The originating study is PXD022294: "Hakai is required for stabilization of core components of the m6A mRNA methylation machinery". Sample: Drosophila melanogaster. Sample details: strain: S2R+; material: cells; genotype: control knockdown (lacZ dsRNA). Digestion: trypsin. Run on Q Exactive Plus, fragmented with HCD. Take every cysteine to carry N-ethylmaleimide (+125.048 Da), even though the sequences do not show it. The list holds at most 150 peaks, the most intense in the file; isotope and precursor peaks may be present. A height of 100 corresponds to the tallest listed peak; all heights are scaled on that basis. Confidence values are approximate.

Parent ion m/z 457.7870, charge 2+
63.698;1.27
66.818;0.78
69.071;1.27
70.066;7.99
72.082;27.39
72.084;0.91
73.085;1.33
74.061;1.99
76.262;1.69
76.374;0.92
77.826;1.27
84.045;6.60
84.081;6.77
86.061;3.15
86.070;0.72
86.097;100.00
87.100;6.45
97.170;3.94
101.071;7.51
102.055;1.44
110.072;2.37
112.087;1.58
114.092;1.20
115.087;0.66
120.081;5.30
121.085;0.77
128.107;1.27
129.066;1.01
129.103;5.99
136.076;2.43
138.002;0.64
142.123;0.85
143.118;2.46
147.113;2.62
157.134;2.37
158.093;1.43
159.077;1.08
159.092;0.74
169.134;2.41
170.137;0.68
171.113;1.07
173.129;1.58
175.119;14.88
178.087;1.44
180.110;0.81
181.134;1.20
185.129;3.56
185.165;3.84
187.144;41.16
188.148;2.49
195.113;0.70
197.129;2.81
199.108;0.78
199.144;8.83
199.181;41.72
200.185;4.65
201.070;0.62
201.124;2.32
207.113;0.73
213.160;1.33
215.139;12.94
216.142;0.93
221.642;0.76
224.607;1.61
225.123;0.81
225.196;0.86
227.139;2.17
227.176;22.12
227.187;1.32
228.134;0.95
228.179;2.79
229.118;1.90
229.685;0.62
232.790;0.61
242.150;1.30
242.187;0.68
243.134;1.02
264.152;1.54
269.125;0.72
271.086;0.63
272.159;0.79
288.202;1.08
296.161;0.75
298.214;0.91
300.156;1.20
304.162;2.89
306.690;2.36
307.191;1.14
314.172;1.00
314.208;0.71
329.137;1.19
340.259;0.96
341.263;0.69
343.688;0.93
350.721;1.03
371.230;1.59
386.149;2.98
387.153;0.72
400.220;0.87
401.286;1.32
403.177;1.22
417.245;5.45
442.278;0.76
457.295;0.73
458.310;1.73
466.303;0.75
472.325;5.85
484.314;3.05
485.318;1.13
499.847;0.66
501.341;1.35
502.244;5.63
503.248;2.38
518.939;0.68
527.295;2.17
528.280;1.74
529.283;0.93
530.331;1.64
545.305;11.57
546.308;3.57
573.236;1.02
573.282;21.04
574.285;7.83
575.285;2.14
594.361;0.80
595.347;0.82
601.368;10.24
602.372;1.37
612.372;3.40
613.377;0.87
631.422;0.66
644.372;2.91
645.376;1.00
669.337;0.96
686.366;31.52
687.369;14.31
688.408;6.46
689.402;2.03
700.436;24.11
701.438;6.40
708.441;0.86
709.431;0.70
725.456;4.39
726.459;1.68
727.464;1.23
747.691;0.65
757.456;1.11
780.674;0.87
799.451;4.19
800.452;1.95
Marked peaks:
  175.119 y1 +R
  288.202 y2 +L
  401.286 y3 +L
  472.325 y4 +A
  601.368 y5 +E
  700.436 y6 +V
  350.721 y6^2
  215.139 b2 +TI
  314.208 b3 +V
  158.093 y1-17
  197.129 b2-18
  74.061 a1
  187.144 a2
  157.134 int(AL-28)
  185.129 int(AL)
  185.165 int(IV-28)
  201.124 int(VE-28)
  213.160 int(IV)
  229.118 int(VE)
  296.161 int(EAL-18)
  298.214 int(ALL)
  300.156 int(VEA)
  314.172 int(EAL)
  72.082 imm(V)
  84.045 imm(E-18)
  86.097 imm(L/I)
  102.055 imm(E)
  112.087 imm(R-17)
  73.085 imm(V)+i
  87.100 imm(L/I)+i
  188.148 a2+i
  216.142 b2+i
  602.372 y5+i
  701.438 y6+i
Peptide call: TIVEALLR (99%)
Molecular formula: C41H75N11O12; Calculated monoisotopic mass: 913.5597 Da; Mass error: -0.2 ppm; Matched intensity: 45%; Backbone bonds with an ion: 6 of 7; Order not fixed by the main ion series: T1-I2
Probably co-isolated: LLIAVCR (2+), giving b2 227.176, b3 340.259, y2 403.177, y3 502.244, y4 573.282, y5 686.366, y6 799.451